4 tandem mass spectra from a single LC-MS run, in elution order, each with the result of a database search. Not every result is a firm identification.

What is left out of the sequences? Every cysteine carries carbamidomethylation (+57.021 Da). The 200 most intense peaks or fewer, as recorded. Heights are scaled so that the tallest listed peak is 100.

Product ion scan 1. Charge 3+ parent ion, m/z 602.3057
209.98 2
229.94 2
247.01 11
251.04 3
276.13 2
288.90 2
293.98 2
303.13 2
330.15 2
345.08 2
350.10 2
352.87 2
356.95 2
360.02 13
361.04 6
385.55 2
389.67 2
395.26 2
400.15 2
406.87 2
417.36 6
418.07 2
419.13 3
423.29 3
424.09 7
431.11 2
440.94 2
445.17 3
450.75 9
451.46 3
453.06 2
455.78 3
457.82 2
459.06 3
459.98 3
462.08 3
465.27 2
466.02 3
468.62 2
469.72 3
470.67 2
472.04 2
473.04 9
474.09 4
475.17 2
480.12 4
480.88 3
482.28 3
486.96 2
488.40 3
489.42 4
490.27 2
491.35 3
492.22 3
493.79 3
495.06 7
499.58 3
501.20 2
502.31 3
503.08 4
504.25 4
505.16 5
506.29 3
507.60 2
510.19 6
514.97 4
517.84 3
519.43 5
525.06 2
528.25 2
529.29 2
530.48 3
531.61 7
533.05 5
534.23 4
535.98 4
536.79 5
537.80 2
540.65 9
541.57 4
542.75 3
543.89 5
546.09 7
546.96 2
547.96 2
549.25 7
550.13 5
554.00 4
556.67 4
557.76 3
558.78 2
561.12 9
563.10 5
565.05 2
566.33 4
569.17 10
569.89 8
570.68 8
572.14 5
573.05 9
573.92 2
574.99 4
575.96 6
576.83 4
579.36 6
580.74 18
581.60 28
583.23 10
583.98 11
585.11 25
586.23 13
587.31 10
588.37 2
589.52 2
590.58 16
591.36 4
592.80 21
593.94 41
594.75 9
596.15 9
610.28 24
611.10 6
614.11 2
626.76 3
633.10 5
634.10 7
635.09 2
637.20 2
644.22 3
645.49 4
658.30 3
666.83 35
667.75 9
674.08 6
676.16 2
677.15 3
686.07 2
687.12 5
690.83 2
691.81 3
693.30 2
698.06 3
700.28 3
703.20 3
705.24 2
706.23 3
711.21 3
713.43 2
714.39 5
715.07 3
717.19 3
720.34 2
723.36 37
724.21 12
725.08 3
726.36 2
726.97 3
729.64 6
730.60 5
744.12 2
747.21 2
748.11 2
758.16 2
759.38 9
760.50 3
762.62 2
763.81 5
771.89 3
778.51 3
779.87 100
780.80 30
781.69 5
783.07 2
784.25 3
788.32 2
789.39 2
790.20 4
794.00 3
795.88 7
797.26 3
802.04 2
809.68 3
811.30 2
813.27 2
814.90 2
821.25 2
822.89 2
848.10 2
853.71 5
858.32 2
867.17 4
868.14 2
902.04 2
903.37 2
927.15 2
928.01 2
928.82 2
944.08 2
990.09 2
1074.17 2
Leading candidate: VM[Oxidation]LLLGASHAYESQNR
Certainty: 99%
Formula: C77H125N23O25S
Intensity explained: 25%
Peak identities:
* 247.01 = b(2)
* 360.02 = b(3)
* 473.04 = b(4)
* 474.09 = b(4) iso1
* 569.17 = y(15)^3+ or b(5)-NH3
* 581.60 = y(10)^2+
* 596.15 = p-H2O^3+
* 610.28 = y(11)^2+
* 666.83 = y(12)^2+
* 723.36 = y(13)^2+
* 779.87 = y(14)^2+

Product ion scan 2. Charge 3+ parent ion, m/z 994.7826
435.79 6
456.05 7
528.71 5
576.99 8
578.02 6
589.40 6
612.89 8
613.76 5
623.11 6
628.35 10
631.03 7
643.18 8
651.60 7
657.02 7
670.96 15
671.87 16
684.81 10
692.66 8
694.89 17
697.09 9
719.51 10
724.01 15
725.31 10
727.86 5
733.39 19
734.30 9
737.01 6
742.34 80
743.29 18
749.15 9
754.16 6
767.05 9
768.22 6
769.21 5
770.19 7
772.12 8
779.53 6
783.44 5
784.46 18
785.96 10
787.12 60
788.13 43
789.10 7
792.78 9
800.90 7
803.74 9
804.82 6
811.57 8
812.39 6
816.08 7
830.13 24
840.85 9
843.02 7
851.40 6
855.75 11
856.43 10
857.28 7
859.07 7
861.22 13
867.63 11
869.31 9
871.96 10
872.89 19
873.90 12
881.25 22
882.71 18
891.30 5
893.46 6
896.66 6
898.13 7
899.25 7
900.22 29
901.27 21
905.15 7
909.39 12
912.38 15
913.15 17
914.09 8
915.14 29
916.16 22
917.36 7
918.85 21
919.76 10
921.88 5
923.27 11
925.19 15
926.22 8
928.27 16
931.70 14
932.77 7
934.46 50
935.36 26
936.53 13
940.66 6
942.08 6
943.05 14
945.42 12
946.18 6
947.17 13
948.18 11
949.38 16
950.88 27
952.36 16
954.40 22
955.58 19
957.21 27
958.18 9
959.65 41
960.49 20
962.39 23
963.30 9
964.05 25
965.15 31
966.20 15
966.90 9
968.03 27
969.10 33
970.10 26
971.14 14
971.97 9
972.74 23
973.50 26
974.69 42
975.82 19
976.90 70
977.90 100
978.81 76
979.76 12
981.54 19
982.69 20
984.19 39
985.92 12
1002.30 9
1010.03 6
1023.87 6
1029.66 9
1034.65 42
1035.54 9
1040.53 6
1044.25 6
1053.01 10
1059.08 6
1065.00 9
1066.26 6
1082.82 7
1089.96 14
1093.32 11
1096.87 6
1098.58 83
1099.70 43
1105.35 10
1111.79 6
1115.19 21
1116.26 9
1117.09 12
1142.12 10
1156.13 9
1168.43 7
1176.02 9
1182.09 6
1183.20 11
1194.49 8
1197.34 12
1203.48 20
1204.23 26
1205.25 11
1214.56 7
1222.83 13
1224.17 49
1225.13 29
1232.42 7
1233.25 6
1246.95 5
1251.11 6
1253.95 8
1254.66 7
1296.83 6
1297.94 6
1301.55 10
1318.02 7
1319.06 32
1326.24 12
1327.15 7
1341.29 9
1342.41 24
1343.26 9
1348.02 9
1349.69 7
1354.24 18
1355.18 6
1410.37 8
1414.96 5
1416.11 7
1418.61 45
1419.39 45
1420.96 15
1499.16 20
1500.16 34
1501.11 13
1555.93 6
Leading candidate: DATPN[Deamidated]GSQKPEEEVPTGEAEQPITEAEQ
Certainty: 80%
Close rivals: DATPNGSQ[Deamidated]KPEEEVPTGEAEQPITEAEQ (prob. 5%)
The site of the modification is ambiguous.
Peak identities (best match):
* 576.99 = y(5)
* 742.34 = b(14)^2+
* 754.16 = b(8)-H2O
* 772.12 = b(8)
* 787.12 = y(7)
* 900.22 = b(9)
* 901.27 = b(9) iso1
* 915.14 = y(8)
* 934.46 = b(18)^2+
* 1034.65 = b(20)^2+
* 1044.25 = y(9)
* 1098.58 = b(21)^2+
* 1115.19 = y(10)
* 1116.26 = y(10) iso1
* 1203.48 = b(23)^2+
* 1253.95 = b(24)^2+
* 1301.55 = y(12)
* 1319.06 = b(25)^2+
* 1348.02 = y(25)^2+
* 1354.24 = b(26)^2+
* 1418.61 = b(27)^2+

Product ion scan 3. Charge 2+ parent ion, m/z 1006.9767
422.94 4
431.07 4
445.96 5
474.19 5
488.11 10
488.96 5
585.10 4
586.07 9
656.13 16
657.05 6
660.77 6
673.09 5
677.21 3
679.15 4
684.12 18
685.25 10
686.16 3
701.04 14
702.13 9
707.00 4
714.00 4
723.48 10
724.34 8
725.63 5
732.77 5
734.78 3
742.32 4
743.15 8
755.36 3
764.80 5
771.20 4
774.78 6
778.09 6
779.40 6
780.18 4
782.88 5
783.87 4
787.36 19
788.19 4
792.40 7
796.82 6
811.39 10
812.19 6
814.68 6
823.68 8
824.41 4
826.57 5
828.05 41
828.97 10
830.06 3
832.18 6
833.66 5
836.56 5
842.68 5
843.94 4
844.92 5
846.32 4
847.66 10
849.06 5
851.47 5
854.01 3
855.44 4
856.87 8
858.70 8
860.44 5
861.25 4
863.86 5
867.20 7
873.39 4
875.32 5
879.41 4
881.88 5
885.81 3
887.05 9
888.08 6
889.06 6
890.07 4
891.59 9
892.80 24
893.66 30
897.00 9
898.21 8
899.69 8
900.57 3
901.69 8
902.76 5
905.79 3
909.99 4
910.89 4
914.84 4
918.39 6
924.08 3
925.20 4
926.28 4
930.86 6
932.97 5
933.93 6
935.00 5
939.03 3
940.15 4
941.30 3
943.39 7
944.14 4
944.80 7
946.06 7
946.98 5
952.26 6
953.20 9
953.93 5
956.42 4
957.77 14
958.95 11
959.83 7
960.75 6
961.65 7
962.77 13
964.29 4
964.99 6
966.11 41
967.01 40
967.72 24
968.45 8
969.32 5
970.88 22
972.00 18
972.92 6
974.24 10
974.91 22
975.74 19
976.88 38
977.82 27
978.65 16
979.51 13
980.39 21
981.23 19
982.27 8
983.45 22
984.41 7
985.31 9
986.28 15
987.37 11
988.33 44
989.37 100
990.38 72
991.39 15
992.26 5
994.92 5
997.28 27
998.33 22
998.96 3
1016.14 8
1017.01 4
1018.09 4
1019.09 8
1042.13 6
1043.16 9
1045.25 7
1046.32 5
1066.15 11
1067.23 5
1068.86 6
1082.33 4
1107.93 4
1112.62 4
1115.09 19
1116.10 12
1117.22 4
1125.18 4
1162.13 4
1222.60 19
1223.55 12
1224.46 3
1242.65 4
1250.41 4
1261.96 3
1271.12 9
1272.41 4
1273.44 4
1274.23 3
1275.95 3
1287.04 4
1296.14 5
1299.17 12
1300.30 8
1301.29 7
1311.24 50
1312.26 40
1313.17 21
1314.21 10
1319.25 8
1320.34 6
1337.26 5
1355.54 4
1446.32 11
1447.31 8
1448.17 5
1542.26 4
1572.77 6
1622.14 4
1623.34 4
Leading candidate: QVYGGPVPVVEGEDYTM[Oxidation]R via the M+1 peak
Certainty: 40%
Close rivals: Q[Deamidated]VYGGPVPVVEGEDYTM[Oxidation]R (prob. 10%)
Either deamidation, or the instrument picked a heavier isotope.
Peak identities (best match):
* 422.94 = y(3)
* 488.11 = b(5)-NH3
* 586.07 = y(4)
* 656.13 = y(11)^2+
* 673.09 = a(7)
* 684.12 = b(7)-NH3
* 685.25 = b(7)-NH3 iso1
* 701.04 = y(5) or b(7)
* 811.39 = y(15)^2+
* 887.05 = y(7)
* 888.08 = y(7) iso1
* 892.80 = y(16)^2+
* 997.28 = p-H2O^2+
* 1016.14 = y(8)
* 1017.01 = y(8) iso1
* 1115.09 = y(9)
* 1116.10 = y(9) iso1
* 1311.24 = y(11)
* 1312.26 = y(11) iso1

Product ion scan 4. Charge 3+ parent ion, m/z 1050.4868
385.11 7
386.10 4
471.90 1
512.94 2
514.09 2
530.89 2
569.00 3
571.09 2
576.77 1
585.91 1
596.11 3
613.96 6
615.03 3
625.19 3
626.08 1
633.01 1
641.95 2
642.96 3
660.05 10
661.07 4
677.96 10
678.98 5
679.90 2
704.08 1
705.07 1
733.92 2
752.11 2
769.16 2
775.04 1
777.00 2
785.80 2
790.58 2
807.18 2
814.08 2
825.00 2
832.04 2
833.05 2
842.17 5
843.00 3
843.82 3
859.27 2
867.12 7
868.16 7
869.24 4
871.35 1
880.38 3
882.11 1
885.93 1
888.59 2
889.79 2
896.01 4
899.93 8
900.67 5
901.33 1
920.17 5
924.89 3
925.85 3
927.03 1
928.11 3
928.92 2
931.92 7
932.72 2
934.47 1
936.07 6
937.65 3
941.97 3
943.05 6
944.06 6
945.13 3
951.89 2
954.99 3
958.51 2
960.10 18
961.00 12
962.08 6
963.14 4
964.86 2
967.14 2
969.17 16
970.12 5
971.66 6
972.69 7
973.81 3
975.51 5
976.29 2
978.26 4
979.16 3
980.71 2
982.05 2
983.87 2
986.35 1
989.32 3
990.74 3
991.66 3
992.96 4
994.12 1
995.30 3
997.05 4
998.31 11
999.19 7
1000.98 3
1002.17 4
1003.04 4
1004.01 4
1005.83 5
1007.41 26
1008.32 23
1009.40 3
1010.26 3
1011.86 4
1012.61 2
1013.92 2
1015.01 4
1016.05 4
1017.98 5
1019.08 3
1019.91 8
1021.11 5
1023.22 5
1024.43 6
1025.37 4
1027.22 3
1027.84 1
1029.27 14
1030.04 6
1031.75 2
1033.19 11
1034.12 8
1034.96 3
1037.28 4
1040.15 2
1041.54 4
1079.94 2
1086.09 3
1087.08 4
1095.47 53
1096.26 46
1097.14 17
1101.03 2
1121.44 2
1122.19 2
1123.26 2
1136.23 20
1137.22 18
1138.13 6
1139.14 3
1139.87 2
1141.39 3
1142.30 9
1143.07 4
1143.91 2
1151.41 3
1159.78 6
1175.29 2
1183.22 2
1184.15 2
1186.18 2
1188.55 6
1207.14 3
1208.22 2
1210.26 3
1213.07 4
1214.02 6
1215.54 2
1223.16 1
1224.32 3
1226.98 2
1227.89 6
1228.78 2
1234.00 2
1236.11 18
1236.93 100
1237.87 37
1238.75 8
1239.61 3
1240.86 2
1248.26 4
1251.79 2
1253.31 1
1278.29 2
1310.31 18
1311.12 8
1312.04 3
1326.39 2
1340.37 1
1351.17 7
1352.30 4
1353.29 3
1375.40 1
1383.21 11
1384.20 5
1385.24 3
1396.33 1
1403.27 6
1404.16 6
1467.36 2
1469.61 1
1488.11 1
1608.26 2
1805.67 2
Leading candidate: SGAEWM[Oxidation]PGQPRPPYLDGSAPGDYGFDPLR
Certainty: 90%
Formula: C141H201N37O44S
Intensity explained: 36%
Peak identities:
* 385.11 = y(3)
* 530.89 = b(5)
* 660.05 = b(6)-H2O
* 661.07 = b(6)-H2O iso1
* 677.96 = b(6)
* 678.98 = b(6) iso1
* 832.04 = b(8)
* 833.05 = b(8) iso1
* 867.12 = y(7)
* 960.10 = b(9)
* 961.00 = b(9) iso1
* 969.17 = y(18)^2+
* 998.31 = b(19)-H2O^2+
* 1007.41 = b(19)^2+
* 1029.27 = a(10)
* 1095.47 = y(20)^2+
* 1136.23 = y(10)
* 1137.22 = y(10) iso1
* 1142.30 = b(22)^2+
* 1236.93 = y(23)^2+
* 1310.31 = b(12)
* 1311.12 = b(12) iso1
* 1383.21 = b(26)^2+

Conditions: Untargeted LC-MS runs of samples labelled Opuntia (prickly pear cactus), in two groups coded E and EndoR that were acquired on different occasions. The peptides result from digestion with trypsin. Ion dissociation was performed by CID. Fragment m/z values are accurate only to about 0.5.